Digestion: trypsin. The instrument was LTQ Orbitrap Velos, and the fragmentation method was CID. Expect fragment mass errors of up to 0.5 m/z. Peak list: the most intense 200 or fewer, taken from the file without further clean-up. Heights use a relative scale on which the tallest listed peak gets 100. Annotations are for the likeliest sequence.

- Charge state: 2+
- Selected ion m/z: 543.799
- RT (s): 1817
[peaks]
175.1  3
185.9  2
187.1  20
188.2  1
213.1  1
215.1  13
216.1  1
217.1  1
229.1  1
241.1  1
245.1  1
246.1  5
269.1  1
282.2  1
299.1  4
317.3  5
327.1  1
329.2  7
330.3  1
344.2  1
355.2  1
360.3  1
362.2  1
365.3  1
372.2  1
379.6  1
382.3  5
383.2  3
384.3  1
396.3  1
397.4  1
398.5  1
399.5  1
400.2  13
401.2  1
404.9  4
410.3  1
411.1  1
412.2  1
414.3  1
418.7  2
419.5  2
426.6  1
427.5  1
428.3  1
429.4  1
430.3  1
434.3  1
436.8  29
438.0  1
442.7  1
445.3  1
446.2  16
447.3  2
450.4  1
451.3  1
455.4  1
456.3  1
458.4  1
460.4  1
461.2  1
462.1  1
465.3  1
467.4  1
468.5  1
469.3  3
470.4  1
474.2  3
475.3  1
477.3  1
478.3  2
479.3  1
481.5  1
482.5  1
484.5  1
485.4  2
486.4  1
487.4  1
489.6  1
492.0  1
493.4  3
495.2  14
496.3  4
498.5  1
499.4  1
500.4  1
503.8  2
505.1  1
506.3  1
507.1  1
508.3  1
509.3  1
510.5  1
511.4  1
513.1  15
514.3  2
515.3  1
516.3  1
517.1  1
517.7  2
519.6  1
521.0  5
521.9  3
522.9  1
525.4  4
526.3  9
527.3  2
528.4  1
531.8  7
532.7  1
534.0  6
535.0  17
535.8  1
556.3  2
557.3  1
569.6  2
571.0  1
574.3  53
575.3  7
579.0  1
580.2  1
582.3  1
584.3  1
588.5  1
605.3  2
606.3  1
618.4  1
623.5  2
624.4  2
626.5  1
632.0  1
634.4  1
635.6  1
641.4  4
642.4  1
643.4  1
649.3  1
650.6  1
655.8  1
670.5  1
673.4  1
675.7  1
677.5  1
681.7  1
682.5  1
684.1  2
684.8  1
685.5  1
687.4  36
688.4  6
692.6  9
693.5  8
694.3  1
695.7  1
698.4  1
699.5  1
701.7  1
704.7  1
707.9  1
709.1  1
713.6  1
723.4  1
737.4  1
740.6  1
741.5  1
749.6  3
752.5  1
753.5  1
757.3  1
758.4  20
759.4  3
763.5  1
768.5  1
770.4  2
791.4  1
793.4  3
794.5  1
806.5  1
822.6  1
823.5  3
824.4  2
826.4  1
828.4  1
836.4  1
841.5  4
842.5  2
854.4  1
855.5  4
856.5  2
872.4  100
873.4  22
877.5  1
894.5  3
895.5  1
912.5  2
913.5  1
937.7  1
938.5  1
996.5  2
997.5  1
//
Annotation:
| m/z | ion |
|---|---|
| 175.1 | y1 |
| 246.1 | y2 |
| 317.3 | y3 |
| 446.2 | y4 |
| 574.3 | y5 |
| 687.4 | y6 |
| 758.4 | y7 |
| 872.4 | y8 |
| 436.8 | y8++ |
| 493.4 | y9++ |
| 215.1 | b2 |
| 329.2 | b3 |
| 400.2 | b4 |
| 641.4 | b6 |
| 770.4 | b7 |
| 841.5 | b8 |
| 912.5 | b9 |
| 299.1 | y3-H2O |
| 855.5 | y8-NH3 |
| 382.3 | b4-H2O |
| 495.2 | b5-H2O |
| 823.5 | b8-H2O |
| 894.5 | b9-H2O |
| 187.1 | a2 |
| 535.0 | precursor-H2O++ |
| 401.2 | b4 13C |
| 447.3 | y4 13C |
| 575.3 | y5 13C |
| 642.4 | b6 13C |
| 688.4 | y6 13C |
| 759.4 | y7 13C |
| 842.5 | b8 13C |
| 856.5 | y8-NH3 13C |
| 873.4 | y8 13C |
| 895.5 | b9-H2O 13C |
| 913.5 | b9 13C |
Possible identities:
- TINAIQEAAR: very high
Molecular formula: C45H79N15O16 | Monoisotopic mass: 1085.5829 Da | Share of listed intensity explained: 65% | Stretches of unproven order: none